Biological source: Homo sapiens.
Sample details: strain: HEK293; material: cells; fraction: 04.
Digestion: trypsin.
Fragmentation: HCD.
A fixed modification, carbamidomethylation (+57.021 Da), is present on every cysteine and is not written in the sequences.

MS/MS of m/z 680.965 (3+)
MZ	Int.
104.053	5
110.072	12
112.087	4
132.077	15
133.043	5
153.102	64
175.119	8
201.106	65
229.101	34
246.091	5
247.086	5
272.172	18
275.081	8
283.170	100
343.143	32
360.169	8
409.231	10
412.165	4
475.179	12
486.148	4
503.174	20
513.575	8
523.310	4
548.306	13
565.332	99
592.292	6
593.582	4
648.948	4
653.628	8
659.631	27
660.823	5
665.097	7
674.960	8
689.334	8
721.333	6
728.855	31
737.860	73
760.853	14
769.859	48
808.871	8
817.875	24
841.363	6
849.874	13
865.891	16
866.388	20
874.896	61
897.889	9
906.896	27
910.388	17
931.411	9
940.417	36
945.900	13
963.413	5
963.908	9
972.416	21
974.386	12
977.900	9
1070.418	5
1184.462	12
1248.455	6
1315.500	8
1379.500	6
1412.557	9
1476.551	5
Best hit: PMNCPGHCLM(ox)FDHRPR (secure)
Bond coverage: 8 of 15
Protein's organism: Homo sapiens
Order not shown by the fragments: G6-D12, H13-R14
Peaks accounted for:
imm. M 104.053
imm. H 110.072
imm. R-NH3 112.087
imm. C(cam) 133.043
y1 175.119
a2 201.106
b2 229.101
MN internal 246.091
NC-CO internal 247.086
y2 272.172
NC internal 275.081
y4²⁺ 283.170
b3 343.143
a4 475.179
b4-NH3 486.148
b4 503.174
y4-NH3 548.306
y4 565.332
prec-CH4SO³⁺ 659.631
prec-H2O³⁺ 674.960
y11-CH4SO²⁺ 689.334
y11²⁺ 721.333
y12-CH4SO²⁺ 737.860
y12-H2O²⁺ 760.853
y12²⁺ 769.859
y13-CH4SO²⁺ 817.875
y13-NH3²⁺ 841.363
y13²⁺ 849.874
y14-CH4SO²⁺ 874.896
y14-H2O²⁺ 897.889
y14²⁺ 906.896
y15-CH4SO²⁺ 940.417
y15-H2O²⁺ 963.413
y15-NH3²⁺ 963.908
y15²⁺ 972.416
b12-CH4SO 1412.557
b12 1476.551